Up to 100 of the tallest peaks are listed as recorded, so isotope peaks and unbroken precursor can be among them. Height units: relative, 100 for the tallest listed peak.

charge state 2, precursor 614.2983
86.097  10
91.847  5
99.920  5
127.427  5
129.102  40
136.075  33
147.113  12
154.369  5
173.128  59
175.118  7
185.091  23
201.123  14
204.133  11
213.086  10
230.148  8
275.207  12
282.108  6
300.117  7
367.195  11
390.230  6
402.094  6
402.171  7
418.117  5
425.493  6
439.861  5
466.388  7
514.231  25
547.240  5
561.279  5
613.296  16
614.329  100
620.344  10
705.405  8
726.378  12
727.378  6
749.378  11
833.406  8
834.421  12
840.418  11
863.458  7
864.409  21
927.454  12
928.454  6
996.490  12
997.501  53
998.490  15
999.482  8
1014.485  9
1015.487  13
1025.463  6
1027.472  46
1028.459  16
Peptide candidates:
1. SLYDEMVDKK 99%
Molecular formula: C53H86N12O19S | Calculated monoisotopic mass: 1226.5853 Da | Explained intensity: 39% | Backbone bonds with an ion: 7 of 9 | Peptide ends: one end was not made by the enzyme
Peak labels:
a2: 173.13
y8: 1027.47
y1-H2O: 129.10
imm. Y: 136.08
y8^2+: 514.23
y7: 864.41
b2: 201.12
y2: 275.21
y1: 147.11
y6: 749.38
imm. L/I: 86.10
y5: 620.34
y3: 390.23

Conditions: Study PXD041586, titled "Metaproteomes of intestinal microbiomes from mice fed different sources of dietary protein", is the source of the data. Conditions of this sample: strain: C57BL/6J; material: feces; treatment: 20% casein protein diet. The digesting enzyme was trypsin. MS/MS on Q Exactive HF, fragmentation by HCD.